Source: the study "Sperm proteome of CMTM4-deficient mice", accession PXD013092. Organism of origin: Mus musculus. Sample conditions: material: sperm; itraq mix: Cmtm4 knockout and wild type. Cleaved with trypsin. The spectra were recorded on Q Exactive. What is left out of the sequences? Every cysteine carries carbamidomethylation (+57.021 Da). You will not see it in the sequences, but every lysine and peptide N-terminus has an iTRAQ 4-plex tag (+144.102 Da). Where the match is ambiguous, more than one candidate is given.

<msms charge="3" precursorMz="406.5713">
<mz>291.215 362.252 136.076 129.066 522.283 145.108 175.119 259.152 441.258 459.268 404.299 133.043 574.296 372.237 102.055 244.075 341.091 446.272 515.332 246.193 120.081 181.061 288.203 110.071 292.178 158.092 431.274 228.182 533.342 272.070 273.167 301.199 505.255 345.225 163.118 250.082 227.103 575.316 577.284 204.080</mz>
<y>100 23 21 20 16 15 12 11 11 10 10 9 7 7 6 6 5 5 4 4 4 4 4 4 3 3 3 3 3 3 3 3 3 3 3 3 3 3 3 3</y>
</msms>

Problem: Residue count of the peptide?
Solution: Length: 8 residues.

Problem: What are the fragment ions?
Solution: imm. E 102.055, whole tag 145.108, internal-PE 227.103, b1 259.152, y1 291.215, b2 372.237, y2 404.299, a3 431.274, b3-18 441.258, b3 459.268, y3-18 515.332, y3 533.342

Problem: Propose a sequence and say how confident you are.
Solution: {"NISPEELK": "probable, 95%"}

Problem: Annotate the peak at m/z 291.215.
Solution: m/z 291.215 = y1; the last residue (K), charge 1+.

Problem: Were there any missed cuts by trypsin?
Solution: The peptide contains none.